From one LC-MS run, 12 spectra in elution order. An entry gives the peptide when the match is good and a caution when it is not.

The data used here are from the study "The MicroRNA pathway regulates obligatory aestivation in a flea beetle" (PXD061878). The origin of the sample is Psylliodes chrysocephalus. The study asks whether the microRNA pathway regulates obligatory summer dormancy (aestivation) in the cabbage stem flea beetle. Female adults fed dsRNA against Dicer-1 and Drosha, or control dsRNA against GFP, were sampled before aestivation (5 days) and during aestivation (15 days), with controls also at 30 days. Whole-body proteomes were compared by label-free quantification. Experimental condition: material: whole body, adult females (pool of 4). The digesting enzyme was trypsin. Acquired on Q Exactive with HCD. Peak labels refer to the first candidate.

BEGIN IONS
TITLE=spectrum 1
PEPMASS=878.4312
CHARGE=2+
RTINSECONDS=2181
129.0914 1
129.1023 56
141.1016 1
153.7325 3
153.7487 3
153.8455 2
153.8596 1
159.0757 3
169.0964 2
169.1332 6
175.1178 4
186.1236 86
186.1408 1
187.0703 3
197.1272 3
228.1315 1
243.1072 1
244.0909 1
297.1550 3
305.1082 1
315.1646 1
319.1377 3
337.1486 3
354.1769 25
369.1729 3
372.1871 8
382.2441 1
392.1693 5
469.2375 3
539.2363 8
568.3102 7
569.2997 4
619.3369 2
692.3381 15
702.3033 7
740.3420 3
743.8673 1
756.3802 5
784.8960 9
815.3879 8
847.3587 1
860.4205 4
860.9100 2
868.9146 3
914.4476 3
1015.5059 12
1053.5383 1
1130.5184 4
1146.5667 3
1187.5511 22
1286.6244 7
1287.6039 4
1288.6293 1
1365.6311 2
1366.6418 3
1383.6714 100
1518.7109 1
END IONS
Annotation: 175.1178: y1, 392.1693: y3, 539.2363: y4, 702.3033: y5, 815.3879: y6, 914.4476: y7, 1015.5059: y8, 1130.5184: y9, 1187.5511: y10, 1286.6244: y11, 1383.6714: y12, 692.3381: y12++, 756.3802: y13++, 784.8960: y14++, 187.0703: b2, 244.0909: b3, 372.1871: b4, 469.2375: b5, 568.3102: b6, 1053.5383: b11, 1366.6418: y12-NH3, 354.1769: b4-H2O, 159.0757: a2, 868.9146: precursor-H2O++, 169.1332: internal PV-CO, 186.1236: internal GK, 197.1272: internal PV, 297.1550: internal EGK-H2O, 315.1646: internal EGK, 369.1729: internal PVGD, 382.2441: internal GKPV
Possible sequences:
1. GEGKPVGDTVLYFGC(+57.02)R selected as M+1 | confident, 99%

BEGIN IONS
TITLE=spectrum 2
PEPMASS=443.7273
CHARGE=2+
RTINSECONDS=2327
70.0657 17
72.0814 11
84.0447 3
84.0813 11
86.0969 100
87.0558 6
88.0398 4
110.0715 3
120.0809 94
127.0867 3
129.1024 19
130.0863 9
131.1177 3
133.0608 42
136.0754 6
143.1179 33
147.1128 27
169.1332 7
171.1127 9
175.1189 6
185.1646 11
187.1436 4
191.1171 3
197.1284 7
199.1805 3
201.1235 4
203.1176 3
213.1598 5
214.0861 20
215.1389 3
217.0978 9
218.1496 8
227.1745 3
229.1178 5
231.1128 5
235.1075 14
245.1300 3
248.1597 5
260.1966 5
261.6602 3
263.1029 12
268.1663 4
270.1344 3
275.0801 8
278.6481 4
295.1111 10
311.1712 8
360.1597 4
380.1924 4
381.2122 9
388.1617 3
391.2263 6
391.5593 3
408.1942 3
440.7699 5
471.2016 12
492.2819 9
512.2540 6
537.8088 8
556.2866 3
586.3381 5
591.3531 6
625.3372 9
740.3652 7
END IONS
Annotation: 147.1128: y1, 248.1597: y2, 492.2819: y4, 591.3531: y5, 295.1111: b2, 129.1024: y1-H2O, 130.0863: y1-NH3, 231.1128: b2-CH4SO, 70.0657: imm. P, 72.0814: imm. V, 84.0813: imm. K-NH3, 120.0809: imm. F
Possible sequences:
1. FM(+15.99)VPFTK selected as M+1 | possible, 40%
2. another sequence or form | possible, 60%

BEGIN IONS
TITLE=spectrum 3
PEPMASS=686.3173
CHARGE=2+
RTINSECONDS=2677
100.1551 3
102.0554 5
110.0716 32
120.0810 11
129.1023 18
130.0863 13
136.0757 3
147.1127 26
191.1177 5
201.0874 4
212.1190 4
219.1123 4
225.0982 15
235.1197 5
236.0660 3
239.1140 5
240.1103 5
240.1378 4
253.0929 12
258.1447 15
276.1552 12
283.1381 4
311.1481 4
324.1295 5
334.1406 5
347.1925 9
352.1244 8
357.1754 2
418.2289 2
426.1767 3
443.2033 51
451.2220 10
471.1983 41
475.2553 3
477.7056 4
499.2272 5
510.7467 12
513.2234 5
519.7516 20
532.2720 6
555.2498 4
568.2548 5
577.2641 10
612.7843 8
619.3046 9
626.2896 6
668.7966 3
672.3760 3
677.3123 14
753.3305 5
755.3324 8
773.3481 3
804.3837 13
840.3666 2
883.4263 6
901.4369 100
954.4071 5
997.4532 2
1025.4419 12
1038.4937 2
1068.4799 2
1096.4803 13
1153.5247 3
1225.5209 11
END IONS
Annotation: 147.1127: y1, 276.1552: y2, 347.1925: y3, 418.2289: y4, 475.2553: y5, 532.2720: y6, 619.3046: y7, 804.3837: y9, 901.4369: y10, 451.2220: y10++, 1038.4937: y11, 519.7516: y11++, 1153.5247: y12, 577.2641: y12++, 612.7843: y13++, 219.1123: b2, 334.1406: b3, 471.1983: b4, 568.2548: b5, 753.3305: b7, 840.3666: b8, 954.4071: b10, 477.7056: b10++, 1025.4419: b11, 513.2234: b11++, 1096.4803: b12, 1225.5209: b13, 129.1023: y1-H2O, 130.0863: y1-NH3, 258.1447: y2-H2O, 883.4263: y10-H2O, 510.7467: y11-H2O++, 191.1177: a2, 443.2033: a4, 997.4532: a11, 1068.4799: a12, 677.3123: precursor-H2O++, 201.0874: internal AE, 225.0982: internal DH-CO, 235.1197: internal HP, 253.0929: internal DH, 283.1381: internal PGQ, 324.1295: internal ADH, 102.0554: imm. E, 110.0716: imm. H, 120.0810: imm. F
Possible sequences:
1. FADHPGQSGGAAEK | confident, 99%

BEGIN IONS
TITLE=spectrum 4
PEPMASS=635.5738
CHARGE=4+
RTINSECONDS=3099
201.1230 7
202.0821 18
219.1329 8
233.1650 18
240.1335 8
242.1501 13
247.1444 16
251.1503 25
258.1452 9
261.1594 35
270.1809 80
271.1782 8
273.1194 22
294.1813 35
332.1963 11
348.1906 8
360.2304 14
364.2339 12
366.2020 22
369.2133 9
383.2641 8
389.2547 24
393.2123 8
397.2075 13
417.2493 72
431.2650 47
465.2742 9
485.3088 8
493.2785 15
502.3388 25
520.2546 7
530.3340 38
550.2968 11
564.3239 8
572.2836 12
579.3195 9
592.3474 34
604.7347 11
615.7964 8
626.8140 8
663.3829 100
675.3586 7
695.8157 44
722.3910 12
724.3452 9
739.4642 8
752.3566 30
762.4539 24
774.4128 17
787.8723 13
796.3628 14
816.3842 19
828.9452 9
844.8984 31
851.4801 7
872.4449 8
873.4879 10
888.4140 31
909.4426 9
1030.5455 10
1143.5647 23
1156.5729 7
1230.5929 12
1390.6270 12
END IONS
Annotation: 520.2546: y4, 796.3628: y6, 909.4426: y7, 1143.5647: y9, 572.2836: y9++, 1230.5929: y10, 615.7964: y10++, 1390.6270: y11, 695.8157: y11++, 752.3566: y12++, 787.8723: y13++, 816.3842: y14++, 844.8984: y15++, 888.4140: y16++, 251.1503: b2, 364.2339: b3, 493.2785: b4, 247.1444: b4++, 592.3474: b5, 663.3829: b6, 332.1963: b6++, 762.4539: b7, 258.1452: y2-NH3, 202.0821: internal SGG, 233.1650: internal LF-CO, 242.1501: internal GAI, 261.1594: internal LF, 270.1809: internal VAV, 273.1194: internal SGGA
Possible sequences:
1. LHLEVAVSGGAIC(+57.02)SPHLFENMQK selected as M+2 | confident, 99%

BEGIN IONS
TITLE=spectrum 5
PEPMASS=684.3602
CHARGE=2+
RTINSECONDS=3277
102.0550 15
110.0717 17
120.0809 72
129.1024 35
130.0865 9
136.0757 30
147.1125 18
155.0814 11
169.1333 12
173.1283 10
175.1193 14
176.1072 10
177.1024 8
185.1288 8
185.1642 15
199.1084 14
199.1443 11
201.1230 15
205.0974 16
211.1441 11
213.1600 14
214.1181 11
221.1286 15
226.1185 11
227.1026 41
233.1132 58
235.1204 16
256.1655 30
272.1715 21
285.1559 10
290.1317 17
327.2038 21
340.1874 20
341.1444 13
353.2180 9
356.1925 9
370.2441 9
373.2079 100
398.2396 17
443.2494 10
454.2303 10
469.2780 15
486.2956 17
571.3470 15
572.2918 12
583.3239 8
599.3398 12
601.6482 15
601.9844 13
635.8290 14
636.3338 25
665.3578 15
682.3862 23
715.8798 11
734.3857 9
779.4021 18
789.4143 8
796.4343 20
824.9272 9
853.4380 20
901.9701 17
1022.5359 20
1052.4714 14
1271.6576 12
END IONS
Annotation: 233.1132: y2, 572.2918: y5, 256.1655: b3, 327.2038: b4, 398.2396: b5, 469.2780: b6, 583.3239: b7, 682.3862: b8, 796.4343: b9, 1022.5359: b11, 665.3578: b8-NH3, 779.4021: b9-NH3, 370.2441: a5, 214.1181: internal AAA, 285.1559: internal ANV, 340.1874: internal PEI, 341.1444: internal NPE, 356.1925: internal AANV, 454.2303: internal NPEI, 102.0550: imm. E
Possible sequences:
1. AALAAANVNPEIVD | confident, 99%

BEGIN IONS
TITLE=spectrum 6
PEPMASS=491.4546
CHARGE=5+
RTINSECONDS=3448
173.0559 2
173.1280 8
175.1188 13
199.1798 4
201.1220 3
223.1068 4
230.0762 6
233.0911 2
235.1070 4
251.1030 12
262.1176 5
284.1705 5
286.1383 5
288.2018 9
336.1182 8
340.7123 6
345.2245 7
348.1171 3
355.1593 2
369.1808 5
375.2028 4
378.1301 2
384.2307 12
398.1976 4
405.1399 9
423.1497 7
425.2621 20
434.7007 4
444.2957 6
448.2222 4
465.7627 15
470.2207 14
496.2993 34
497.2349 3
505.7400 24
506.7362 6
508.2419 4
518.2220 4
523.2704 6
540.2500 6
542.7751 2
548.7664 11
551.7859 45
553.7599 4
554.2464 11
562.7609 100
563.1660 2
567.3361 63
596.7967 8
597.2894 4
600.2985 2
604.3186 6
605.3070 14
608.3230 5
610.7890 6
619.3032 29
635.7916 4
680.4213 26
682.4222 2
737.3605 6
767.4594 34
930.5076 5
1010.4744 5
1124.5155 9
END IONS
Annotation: 175.1188: y1, 288.2018: y2, 425.2621: y3, 496.2993: y4, 567.3361: y5, 284.1705: y5++, 680.4213: y6, 340.7123: y6++, 767.4594: y7, 384.2307: y7++, 930.5076: y8, 465.7627: y8++, 523.2704: y9++, 551.7859: y10++, 608.3230: y11++, 230.0762: b2, 600.2985: b5, 737.3605: b6, 369.1808: b6++, 434.7007: b7++, 470.2207: b8++, 1010.4744: b9, 505.7400: b9++, 1124.5155: b10, 562.7609: b10++, 619.3032: b11++, 508.2419: b14+++, 542.7751: y10-H2O++, 497.2349: b9-NH3++, 553.7599: b10-H2O++, 554.2464: b10-NH3++, 610.7890: b11-NH3++, 173.0559: internal GD, 173.1280: internal SL-CO, 201.1220: internal SL, 223.1068: internal YS-CO, 233.0911: internal YS-H2O, 251.1030: internal YS, 286.1383: internal LGD, 336.1182: internal GDY, 423.1497: internal GDYS
Possible sequences:
1. NDKLEHMAANILGDYSLAAHIR selected as M+1 | confident, 99%

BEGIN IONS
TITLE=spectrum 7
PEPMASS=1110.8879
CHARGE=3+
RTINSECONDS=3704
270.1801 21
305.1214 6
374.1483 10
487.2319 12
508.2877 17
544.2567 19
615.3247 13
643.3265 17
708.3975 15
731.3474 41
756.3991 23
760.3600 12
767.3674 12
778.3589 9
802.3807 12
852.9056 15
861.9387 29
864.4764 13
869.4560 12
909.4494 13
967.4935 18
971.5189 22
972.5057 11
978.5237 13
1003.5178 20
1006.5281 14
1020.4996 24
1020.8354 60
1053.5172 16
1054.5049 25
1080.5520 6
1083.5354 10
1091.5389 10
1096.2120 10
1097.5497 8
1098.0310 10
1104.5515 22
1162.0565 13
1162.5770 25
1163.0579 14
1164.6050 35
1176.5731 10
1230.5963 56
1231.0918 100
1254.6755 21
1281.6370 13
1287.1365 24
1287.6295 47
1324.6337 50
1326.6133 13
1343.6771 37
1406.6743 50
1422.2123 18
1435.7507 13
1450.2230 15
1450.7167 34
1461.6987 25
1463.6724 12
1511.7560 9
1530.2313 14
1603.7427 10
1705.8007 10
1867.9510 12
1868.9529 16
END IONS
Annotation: 508.2877: y4, 708.3975: y6, 978.5237: y9, 1164.6050: y11, 1324.6337: y12, 1461.6987: y13, 731.3474: y13++, 1603.7427: y15, 802.3807: y15++, 852.9056: y16++, 909.4494: y17++, 1097.5497: y20++, 1162.0565: y21++, 1230.5963: y22++, 1287.1365: y23++, 1343.6771: y24++, 1450.2230: y27++, 1530.2313: y28++, 1020.4996: y28+++, 1053.5172: y29+++, 270.1801: b3, 487.2319: b5, 544.2567: b6, 643.3265: b7, 756.3991: b8, 1511.7560: b14, 1867.9510: b18, 615.3247: a7, 1104.5515: precursor-NH3+++, 374.1483: internal VC(+57.02)GG, 1020.8354: y28+++ M+1, 1231.0918: y22++ M+1, 1287.6295: y23++ M+1, 1450.7167: y27++ M+1, 1868.9529: b18 M+1
Possible sequences:
1. GLVC(+57.02)GGVLIHENYVLTAAHC(+57.02)GENGVSISFVR selected as M+2 | probable, 90%
2. GLVC(+57.02)GGVLIHEN(+0.98)YVLTAAHC(+57.02)GENGVSISFVR selected as M+1 | unlikely, 5%
Deamidation and a 13C precursor both add about 1 Da.

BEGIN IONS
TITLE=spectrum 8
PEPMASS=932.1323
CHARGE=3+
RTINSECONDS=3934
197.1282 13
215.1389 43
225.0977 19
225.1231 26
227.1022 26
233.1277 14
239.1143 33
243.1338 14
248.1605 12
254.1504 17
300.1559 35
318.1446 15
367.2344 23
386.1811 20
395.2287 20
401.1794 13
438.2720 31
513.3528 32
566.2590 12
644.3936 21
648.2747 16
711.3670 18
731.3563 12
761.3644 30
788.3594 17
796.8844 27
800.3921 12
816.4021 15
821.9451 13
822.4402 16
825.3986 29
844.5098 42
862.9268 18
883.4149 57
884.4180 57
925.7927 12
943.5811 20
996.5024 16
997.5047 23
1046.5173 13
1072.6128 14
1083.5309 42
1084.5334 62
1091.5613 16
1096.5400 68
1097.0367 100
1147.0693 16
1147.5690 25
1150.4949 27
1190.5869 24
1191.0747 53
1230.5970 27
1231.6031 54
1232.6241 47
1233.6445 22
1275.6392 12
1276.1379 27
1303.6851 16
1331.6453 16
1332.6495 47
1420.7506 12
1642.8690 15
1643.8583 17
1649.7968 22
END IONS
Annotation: 513.3528: y4, 644.3936: y5, 844.5098: y7, 943.5811: y8, 1072.6128: y9, 1303.6851: y11, 1642.8690: y14, 821.9451: y14++, 225.0977: b2, 648.2747: b5, 761.3644: b6, 1150.4949: b9, 1275.6392: y21-H2O++, 1276.1379: y21-NH3++, 925.7927: precursor-NH3+++, 822.4402: y14++ M+1, 1643.8583: y14 M+1
Possible sequences:
1. HSFFEIC(+57.02)QTPELAC(+57.02)EVSLMPIKR selected as M+2 | probable, 90%

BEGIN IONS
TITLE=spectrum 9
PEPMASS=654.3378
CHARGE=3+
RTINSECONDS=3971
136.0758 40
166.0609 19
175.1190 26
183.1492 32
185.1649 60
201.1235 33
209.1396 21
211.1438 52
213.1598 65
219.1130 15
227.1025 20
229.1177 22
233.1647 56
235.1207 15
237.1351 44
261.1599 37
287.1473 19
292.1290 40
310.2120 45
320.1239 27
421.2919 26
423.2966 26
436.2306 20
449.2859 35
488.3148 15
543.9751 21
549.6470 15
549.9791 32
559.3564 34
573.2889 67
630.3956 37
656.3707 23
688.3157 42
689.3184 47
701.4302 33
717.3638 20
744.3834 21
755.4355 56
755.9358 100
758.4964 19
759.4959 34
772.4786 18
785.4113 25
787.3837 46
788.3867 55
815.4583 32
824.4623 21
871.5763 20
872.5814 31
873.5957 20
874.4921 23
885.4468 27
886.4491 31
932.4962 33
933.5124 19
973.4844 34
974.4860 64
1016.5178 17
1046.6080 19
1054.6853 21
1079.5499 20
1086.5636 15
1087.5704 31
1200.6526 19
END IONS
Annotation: 175.1190: y1, 885.4468: y7, 235.1207: b5++, 227.1025: b2-NH3, 136.0758: imm. Y, 886.4491: y7 M+1
Possible sequences:
1. DKGPAVETYIGFIETYR selected as M+2 | possible, 45%
2. another sequence or form | possible, 55%

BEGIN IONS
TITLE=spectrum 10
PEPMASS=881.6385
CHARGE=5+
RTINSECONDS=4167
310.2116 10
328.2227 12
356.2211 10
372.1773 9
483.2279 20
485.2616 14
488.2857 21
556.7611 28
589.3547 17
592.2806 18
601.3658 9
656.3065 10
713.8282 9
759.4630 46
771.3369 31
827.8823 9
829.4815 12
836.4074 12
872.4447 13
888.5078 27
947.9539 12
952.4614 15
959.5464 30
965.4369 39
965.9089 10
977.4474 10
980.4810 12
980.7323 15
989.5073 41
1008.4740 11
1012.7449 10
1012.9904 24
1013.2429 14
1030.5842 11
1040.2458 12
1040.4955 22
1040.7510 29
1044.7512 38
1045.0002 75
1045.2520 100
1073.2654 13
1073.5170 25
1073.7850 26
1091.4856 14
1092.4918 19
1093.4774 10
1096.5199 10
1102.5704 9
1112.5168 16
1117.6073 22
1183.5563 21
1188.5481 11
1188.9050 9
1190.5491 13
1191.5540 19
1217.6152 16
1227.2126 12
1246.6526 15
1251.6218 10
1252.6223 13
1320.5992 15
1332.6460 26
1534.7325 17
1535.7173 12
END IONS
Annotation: 589.3547: y5, 759.4630: y7, 888.5078: y8, 959.5464: y9, 1030.5842: y10, 1117.6073: y11, 1246.6526: y12, 1188.5481: y32+++, 356.2211: b3, 485.2616: b4, 328.2227: a3
Possible sequences:
1. IIEEIQIEDIDKDTEMEENKADKPESIESAAEGITDIIK selected as M+2 | likely, 80%
2. IIEEIQIEDIDKDTEMEEN(+0.98)KADKPESIESAAEGITDIIK selected as M+1 | unlikely, 5%
3. another sequence or form | unlikely, 15%
Deamidation and a 13C precursor both add about 1 Da.

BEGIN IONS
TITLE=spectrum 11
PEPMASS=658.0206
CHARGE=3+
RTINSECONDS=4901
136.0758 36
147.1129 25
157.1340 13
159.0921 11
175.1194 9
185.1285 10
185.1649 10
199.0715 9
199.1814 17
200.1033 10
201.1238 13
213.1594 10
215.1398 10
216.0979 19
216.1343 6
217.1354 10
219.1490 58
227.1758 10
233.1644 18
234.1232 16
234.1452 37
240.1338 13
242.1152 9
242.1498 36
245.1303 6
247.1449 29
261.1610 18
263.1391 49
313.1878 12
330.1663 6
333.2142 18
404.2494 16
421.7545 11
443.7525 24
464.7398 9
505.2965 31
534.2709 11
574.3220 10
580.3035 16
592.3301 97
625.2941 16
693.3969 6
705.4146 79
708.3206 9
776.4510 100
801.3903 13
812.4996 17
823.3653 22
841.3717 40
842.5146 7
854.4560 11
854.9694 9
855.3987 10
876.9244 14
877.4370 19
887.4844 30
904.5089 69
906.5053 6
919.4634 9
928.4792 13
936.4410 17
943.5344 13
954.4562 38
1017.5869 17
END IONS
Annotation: 147.1129: y1, 234.1452: y2, 333.2142: y3, 404.2494: y4, 505.2965: y5, 592.3301: y6, 705.4146: y7, 776.4510: y8, 904.5089: y9, 1017.5869: y10, 247.1449: b2, 625.2941: b5, 841.3717: b7, 954.4562: b8, 216.1343: y2-H2O, 574.3220: y6-H2O, 887.4844: y9-NH3, 443.7525: y9-H2O++, 823.3653: b7-H2O, 936.4410: b8-H2O, 219.1490: a2, 157.1340: internal AL-CO, 185.1285: internal AL, 199.1814: internal IL-CO, 200.1033: internal QA, 201.1238: internal LS, 216.0979: internal SQ, 227.1758: internal IL, 242.1498: internal LQ, 313.1878: internal LQA, 330.1663: internal SEI, 136.0758: imm. Y
Possible sequences:
1. VFSQYSEILQALSTAVSK selected as M+1 | confident, 99%

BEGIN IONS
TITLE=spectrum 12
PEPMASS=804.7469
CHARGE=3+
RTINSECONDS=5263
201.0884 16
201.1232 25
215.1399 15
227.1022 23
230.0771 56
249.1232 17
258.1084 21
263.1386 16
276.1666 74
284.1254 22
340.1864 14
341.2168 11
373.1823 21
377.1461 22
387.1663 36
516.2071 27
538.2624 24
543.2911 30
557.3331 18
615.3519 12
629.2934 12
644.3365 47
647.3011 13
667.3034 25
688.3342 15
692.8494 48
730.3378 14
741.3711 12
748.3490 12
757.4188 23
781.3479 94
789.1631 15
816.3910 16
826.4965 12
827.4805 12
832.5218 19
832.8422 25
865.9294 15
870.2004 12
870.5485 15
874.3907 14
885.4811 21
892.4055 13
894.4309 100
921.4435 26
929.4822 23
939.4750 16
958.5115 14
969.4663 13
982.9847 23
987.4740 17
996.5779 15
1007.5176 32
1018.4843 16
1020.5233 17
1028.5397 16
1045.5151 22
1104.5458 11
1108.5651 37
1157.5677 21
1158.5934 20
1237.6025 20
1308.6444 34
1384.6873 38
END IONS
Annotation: 373.1823: y3, 543.2911: y5, 644.3365: y6, 757.4188: y7, 885.4811: y8, 1045.5151: y9, 1158.5934: y10, 1384.6873: y12, 692.8494: y12++, 688.3342: b7, 816.3910: b8, 929.4822: b9, 1028.5397: b10, 263.1386: y5-H2O++, 1108.5651: b11-NH3, 1237.6025: b12-NH3, 340.1864: internal PEL, 341.2168: internal IVQ
Possible sequences:
1. AGMSEIVQLVPELC(+57.02)QLTGLTD(-18.01)R | likely, 75%
2. AGMSEIVQLVPELC(+57.02)QLTGLT(-18.01)DR | unlikely, 15%
The site of the modification is ambiguous.